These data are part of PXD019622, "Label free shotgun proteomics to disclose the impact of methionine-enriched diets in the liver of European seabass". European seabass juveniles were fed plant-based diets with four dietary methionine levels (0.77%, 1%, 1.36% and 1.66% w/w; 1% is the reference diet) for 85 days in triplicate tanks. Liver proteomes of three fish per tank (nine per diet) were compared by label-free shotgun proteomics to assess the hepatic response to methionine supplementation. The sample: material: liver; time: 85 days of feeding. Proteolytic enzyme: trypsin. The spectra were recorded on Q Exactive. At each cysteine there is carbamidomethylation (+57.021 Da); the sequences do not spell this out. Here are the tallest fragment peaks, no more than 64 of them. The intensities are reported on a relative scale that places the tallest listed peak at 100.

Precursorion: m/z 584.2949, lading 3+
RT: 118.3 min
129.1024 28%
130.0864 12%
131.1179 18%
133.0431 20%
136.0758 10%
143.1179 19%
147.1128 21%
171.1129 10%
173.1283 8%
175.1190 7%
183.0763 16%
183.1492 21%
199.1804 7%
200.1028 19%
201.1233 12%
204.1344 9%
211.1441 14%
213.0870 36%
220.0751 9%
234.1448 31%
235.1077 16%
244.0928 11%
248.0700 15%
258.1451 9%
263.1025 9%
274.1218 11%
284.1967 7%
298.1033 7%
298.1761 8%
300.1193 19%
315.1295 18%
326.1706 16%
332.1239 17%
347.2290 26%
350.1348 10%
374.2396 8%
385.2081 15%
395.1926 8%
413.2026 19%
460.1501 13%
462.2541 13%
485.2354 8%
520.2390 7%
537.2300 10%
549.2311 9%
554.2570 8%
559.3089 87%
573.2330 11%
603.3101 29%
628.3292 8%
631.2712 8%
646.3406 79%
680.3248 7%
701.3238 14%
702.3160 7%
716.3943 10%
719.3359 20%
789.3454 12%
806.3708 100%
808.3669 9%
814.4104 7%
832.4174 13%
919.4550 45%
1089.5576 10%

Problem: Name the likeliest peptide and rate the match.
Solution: AQDFSLGILCSPDISK
Confidence: firm

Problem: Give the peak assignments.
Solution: 806.3708 -> y7, 559.3089 -> y5, 646.3406 -> y6, 919.4550 -> y8, 213.0870 -> int(PD), 234.1448 -> y2, 129.1024 -> y1-H2O, 347.2290 -> y3, 147.1128 -> y1, 133.0431 -> imm. C(cam), 719.3359 -> b7, 143.1179 -> int(LG-CO), 413.2026 -> int(SPDI), 300.1193 -> int(SPD), 200.1028 -> b2, 315.1295 -> b3, 332.1239 -> int(DFS-H2O), 235.1077 -> int(FS), 326.1706 -> int(PDI), 183.0763 -> b2-NH3, 248.0700 -> int(CS), 701.3238 -> b7-H2O, 462.2541 -> y4, 460.1501 -> int(CSPD), 832.4174 -> b8, 789.3454 -> y7-NH3, 201.1233 -> int(SL), 130.0864 -> y1-NH3, 274.1218 -> int(LC), 244.0928 -> int(QD), 171.1129 -> int(LG), 350.1348 -> int(DFS), 1089.5576 -> y10, 549.2311 -> b5, 258.1451 -> int(SLG), 263.1025 -> int(DF), 220.0751 -> int(CS-CO), 628.3292 -> y6-H2O, 173.1283 -> int(SL-CO), 298.1033 -> b3-NH3, 702.3160 -> b7-NH3, 814.4104 -> b8-H2O, 284.1967 -> int(LGI)

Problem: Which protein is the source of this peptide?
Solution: Retinol dehydrogenase 1 (rdh1, A0A8C4IL34), residues 299 to 314.

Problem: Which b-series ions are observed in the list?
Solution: b2, b3, b5, b7 and b8.

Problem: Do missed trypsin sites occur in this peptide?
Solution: No, none.